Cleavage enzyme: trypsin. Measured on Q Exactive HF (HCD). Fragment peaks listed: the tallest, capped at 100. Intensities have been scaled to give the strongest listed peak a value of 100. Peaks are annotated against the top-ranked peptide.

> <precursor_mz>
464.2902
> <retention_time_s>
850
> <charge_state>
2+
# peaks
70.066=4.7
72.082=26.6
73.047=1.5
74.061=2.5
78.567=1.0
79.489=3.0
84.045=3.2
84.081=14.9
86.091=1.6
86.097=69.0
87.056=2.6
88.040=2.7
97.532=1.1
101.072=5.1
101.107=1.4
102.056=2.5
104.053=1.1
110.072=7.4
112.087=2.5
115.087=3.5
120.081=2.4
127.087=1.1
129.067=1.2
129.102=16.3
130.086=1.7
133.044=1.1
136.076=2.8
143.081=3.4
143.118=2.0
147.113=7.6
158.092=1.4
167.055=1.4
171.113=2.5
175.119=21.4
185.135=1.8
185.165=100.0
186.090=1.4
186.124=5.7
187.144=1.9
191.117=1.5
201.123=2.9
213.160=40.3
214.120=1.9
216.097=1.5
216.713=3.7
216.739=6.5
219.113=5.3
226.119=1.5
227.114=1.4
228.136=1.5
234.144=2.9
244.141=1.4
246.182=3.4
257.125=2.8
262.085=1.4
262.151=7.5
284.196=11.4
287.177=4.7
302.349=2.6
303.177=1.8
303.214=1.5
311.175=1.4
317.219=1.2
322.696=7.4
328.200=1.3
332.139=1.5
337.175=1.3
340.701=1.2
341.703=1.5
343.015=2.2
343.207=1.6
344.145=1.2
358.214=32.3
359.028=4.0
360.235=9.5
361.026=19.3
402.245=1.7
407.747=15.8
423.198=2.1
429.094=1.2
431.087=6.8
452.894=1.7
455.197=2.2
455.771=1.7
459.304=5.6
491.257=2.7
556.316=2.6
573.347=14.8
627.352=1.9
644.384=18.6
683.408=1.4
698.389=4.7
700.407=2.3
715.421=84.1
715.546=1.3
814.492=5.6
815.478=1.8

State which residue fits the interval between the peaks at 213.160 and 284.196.
The gap amounts to 71.036; the matching residue is alanine (A) at residue mass 71.037.

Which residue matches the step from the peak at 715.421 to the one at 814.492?
The spacing comes out at 99.071. That corresponds to valine (V), residue mass 99.068.

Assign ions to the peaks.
[(175.119, "y1 +R"), (303.214, "y2 +K"), (360.235, "y3 +G"), (459.304, "y4 +V"), (573.347, "y5 +N"), (287.177, "y5^2"), (644.384, "y6 +A"), (322.696, "y6^2"), (715.421, "y7 +A"), (358.214, "y7^2"), (814.492, "y8 +V"), (407.747, "y8^2"), (213.160, "b2 +LV"), (284.196, "b3 +A"), (158.092, "y1-NH3"), (343.207, "y3-NH3"), (556.316, "y5-NH3"), (627.352, "y6-NH3"), (698.389, "y7-NH3"), (185.165, "a2"), (115.087, "internal-AA-CO"), (143.081, "internal-AA"), (143.118, "internal-VA-CO"), (171.113, "internal-VA"), (186.124, "internal-GK"), (214.120, "internal-NV"), (257.125, "internal-AAN"), (72.082, "immonium V"), (84.081, "immonium K-NH3"), (86.097, "immonium L/I"), (87.056, "immonium N"), (101.107, "immonium K"), (112.087, "immonium R-NH3")]

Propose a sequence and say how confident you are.
LVAANVGKR, probability 0.99

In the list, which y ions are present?
y1, y2, y3, y4, y5, y6, y7 and y8.

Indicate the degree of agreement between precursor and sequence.
Compared with the calculated m/z (464.2904), the error amounts to -0.3 ppm.

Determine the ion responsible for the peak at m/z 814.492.
m/z 814.492 is identified as y8, representing the last 8 residues (VAANVGKR), charge 1+.